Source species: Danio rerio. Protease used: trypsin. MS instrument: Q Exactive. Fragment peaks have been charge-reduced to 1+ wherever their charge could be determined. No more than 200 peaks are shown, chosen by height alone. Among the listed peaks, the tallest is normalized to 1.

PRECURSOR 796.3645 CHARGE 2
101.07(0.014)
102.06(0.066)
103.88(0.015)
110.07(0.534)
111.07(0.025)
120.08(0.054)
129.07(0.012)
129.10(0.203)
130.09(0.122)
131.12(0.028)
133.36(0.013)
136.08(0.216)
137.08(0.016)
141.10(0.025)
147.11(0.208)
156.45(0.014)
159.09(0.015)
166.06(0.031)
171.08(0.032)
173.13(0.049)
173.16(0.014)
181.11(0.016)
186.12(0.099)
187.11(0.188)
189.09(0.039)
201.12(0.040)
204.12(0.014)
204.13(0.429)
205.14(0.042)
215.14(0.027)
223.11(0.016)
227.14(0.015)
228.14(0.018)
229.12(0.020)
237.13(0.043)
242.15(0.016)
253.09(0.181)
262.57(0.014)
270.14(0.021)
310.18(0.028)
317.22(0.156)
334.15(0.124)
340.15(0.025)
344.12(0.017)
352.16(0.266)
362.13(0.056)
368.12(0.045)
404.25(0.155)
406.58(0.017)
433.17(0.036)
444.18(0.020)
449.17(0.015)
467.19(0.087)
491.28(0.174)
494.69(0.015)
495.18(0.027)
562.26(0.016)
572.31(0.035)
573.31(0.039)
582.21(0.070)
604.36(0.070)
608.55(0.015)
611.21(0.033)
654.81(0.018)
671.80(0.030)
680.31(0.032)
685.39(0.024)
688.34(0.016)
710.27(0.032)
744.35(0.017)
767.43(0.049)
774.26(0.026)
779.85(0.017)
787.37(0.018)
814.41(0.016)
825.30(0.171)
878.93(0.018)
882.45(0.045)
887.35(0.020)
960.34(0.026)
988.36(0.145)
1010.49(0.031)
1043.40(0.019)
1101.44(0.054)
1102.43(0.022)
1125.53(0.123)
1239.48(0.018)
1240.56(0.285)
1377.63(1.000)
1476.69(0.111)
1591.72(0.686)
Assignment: DVHDDQDYLSSLGK
Confidence: almost certain, 99%
Mods: none; Calculated monoisotopic mass: 1590.7162 Da; Matched intensity: 84%; Taxon: Danio rerio
Marked peaks: 147.11 y1, 204.13 y2, 317.22 y3, 404.25 y4, 491.28 y5, 604.36 y6, 767.43 y7, 882.45 y8, 1125.53 y10, 1240.56 y11, 1377.63 y12, 1476.69 y13, 352.16 b3, 467.19 b4, 582.21 b5, 710.27 b6, 825.30 b7, 988.36 b8, 494.69 b8^2, 1101.44 b9, 129.10 y1-H2O, 130.09 y1-NH3, 186.12 y2-H2O, 680.31 y12-H2O^2, 334.15 b3-H2O, 187.11 a2, 1591.72 parent, 173.13 int. LS-CO, 201.12 int. LS, 237.13 int. VH, 253.09 int. HD, 368.12 int. HDD, 101.07 immonium Q, 110.07 immonium H, 136.08 immonium Y, 111.07 immonium H iso1, 137.08 immonium Y iso1, 205.14 y2 iso1